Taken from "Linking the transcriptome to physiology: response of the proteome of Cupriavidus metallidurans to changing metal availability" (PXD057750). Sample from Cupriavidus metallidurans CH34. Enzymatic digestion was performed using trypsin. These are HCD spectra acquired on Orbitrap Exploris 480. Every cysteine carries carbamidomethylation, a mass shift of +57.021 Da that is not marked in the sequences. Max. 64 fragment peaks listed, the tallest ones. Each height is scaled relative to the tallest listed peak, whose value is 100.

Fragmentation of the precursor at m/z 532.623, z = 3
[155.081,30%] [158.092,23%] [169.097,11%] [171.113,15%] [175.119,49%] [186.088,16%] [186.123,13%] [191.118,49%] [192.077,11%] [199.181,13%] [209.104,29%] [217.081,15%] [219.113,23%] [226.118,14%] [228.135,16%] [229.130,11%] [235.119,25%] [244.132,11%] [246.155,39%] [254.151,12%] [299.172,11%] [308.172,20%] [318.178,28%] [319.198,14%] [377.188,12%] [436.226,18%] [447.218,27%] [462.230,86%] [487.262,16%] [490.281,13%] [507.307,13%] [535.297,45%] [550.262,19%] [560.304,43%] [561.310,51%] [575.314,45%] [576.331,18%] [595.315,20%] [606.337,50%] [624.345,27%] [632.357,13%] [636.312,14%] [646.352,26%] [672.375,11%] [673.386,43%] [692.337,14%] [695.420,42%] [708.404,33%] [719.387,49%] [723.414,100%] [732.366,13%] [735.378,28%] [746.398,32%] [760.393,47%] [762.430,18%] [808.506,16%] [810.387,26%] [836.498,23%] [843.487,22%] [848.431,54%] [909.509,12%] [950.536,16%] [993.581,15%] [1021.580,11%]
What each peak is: b2 209.104 | internal-VAG 228.135 | y2-NH3 244.132 | internal-AGVA 299.172 | b3 308.172 | y3 318.178 | b8²⁺ 377.188 | b5 436.226 | y4 447.218 | y9-NH3²⁺ 487.262 | b6 535.297 | y5 560.304 | b7 606.337 | y6 673.386 | b9 810.387 | y8 843.487
Best hit: AHVAGVAM[+15.9949]GLILEGNK
Confidence: 99%
Lower-ranked matches: none found
Modifications: oxidation on M8; Formula: C69H118N20O21S; Share of listed intensity explained: 25%; Cleavages seen: 11 of 15; Neutral mass: 1594.847 Da
Probably co-isolated: AVERPAVINAISEAR, charge 3, m/z 532.63; its peaks: b2 171.113 | y1 175.119 | y2 246.155 | y4 462.230 | y5 575.314 | b6 624.345 | y6 646.352 | b7 723.414 | y7 760.393 | b8 836.498 | b9 950.536 | b10 1021.580